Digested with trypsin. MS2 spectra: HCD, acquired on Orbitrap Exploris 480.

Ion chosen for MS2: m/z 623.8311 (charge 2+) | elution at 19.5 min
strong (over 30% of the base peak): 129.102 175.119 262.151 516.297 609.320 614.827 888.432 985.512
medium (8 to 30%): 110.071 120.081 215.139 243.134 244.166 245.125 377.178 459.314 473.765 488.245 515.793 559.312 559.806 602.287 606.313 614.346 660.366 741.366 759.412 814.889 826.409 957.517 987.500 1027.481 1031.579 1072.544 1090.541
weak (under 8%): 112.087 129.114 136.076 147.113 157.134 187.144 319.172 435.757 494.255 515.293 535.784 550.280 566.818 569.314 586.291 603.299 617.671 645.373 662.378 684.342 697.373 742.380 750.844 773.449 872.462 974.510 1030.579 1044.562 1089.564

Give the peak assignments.
175.119 [y1], 262.151 [y2], 488.245 [y4], 602.287 [y5], 559.312 [y9++], 243.134 [b2], 645.373 [b5], 759.412 [b6], 985.512 [b8], 1072.544 [b9], 245.125 [y2-NH3], 741.366 [y6-NH3], 888.432 [y7-NH3], 987.500 [y8-NH3], 494.255 [y8-NH3++], 742.380 [b6-NH3], 215.139 [a2], 957.517 [a8], 614.827 [precursor-H2O++], 112.087 [imm R-NH3], 120.081 [imm F], 129.114 [imm R]

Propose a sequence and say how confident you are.
ELVFRNPESR - confident

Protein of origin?
Dephospho-CoA kinase (coaE, B2UR38), residues 73 to 82.